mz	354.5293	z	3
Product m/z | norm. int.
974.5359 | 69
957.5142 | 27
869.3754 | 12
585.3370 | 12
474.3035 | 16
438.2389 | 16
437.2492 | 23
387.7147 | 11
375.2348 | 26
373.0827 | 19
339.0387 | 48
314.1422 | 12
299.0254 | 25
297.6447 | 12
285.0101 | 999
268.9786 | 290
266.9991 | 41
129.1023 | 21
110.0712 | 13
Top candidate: STRDQVRTV (90%)
PTMs: none
Molecular formula: C42H76N16O16
Intensity explained: 10%
Cleavages seen: 4 of 8
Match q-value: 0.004
From protein: SH3 domain and tetratricopeptide repeat-containing protein 1 (SH3TC1, Q8TE82)
Location: 27-35
Stretches of unproven order: R3-Q5, R7-V9
Labelled peaks:
- y3, 375.2348
- y7++, 437.2492
- y4, 474.3035
- y5-NH3, 585.3370
- y8-NH3, 957.5142
- y8, 974.5359

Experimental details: The sample was sourced from Homo sapiens. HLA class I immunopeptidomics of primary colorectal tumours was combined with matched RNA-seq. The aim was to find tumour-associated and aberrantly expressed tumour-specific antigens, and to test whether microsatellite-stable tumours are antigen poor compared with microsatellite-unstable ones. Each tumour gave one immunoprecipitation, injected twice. Sample details: material: primary tumor tissue (colon); clinical group: colorectal adenocarcinoma; extract: HLA class I peptides (W6/32 immunoprecipitation). Digestion: none; peptides measured without protease treatment. Instrument = Orbitrap Ascend.